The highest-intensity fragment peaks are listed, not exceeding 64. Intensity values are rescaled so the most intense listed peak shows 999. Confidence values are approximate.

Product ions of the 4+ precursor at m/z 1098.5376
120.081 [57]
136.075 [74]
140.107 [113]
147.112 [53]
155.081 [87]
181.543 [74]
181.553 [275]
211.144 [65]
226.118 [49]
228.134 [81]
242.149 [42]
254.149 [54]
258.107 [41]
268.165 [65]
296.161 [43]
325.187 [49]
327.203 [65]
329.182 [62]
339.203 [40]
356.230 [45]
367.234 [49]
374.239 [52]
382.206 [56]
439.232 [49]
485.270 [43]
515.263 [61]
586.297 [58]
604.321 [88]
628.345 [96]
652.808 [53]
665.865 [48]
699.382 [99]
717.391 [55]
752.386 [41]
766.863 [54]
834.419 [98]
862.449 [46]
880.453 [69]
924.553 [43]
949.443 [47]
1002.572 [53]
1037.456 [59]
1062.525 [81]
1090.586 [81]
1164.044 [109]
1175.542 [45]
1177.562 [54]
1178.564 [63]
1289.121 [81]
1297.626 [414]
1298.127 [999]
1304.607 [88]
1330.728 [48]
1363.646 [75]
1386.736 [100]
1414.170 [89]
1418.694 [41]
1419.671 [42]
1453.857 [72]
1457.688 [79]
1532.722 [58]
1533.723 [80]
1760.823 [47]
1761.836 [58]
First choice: ASIGAGFIYPLVGTMSTMPGLPTRPC(cam)FYDIDLDTETEQVK (0.90)
Mods: carbamidomethylation on C26
Formula: C196H304N46O62S3
Calculated monoisotopic mass: 4390.1211 Da
Matched intensity: 57%
Bonds covered: 13 of 39
Protein match: Monofunctional C1-tetrahydrofolate synthase, mitochondrial (MTHFD1L, Q6UB35)
Location: 936-975
Species: Homo sapiens
Precursor neutral mass: 4390.121 Da
Matched peaks:
* 147.11 = y1
* 374.24 = y3
* 604.32 = y5
* 834.42 = y7
* 949.44 = y8
* 1062.53 = y9
* 1177.56 = y10
* 1164.04 = y19++
* 1297.63 = y22++
* 329.18 = b4
* 717.39 = b8
* 880.45 = b9
* 1090.59 = b11
* 356.23 = y3-H2O
* 485.27 = y4-H2O
* 1289.12 = y22-NH3++
* 254.15 = b3-H2O
* 382.21 = b5-H2O
* 439.23 = b6-H2O
* 586.30 = b7-H2O
* 699.38 = b8-H2O
* 862.45 = b9-H2O
* 242.15 = int. IGA
* 268.17 = int. PGL
* 367.23 = int. PLVG
* 120.08 = imm F
* 136.08 = imm Y
* 1178.56 = y10 iso1
* 1298.13 = y22++ iso1

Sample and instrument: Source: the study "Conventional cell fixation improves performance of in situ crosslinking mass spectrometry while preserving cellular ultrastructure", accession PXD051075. The study covers Escherichia coli and Homo sapiens. Digestion of the proteins employed trypsin. The measurements used Orbitrap Eclipse as the mass spectrometer and HCD for fragmentation.